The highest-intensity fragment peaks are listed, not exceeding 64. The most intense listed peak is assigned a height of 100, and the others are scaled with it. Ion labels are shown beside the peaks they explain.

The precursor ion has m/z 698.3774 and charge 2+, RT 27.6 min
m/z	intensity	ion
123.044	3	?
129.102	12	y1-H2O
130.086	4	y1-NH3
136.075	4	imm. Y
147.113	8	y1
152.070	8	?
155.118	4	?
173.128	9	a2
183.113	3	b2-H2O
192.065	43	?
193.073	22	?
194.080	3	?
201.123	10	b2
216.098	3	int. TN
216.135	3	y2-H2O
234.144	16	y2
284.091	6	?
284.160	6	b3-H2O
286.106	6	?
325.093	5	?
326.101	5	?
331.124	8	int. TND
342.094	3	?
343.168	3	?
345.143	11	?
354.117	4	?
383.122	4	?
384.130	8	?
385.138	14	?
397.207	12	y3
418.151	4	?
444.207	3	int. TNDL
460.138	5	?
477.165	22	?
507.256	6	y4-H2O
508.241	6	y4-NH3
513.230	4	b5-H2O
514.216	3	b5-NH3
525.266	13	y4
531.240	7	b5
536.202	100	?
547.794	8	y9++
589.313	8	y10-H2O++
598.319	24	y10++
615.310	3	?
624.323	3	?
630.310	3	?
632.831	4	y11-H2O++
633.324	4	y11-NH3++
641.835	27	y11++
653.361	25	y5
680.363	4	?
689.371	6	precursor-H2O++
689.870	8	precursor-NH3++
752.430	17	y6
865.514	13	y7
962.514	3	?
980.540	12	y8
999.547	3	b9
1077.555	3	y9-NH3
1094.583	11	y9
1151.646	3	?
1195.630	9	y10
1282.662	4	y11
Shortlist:
#1 LSTNDLVKQYSK, probability 99%
Modifications: none | Molecular formula: C61H102N16O21 | Intensity explained: 52% | Backbone bonds with an ion: 11 of 11 | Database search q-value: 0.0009

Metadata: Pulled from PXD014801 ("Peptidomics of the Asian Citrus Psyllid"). Source organism: Diaphorina citri. The peptides under study were measured in the absence of a protease digestion step. Instrument = Orbitrap Fusion Lumos.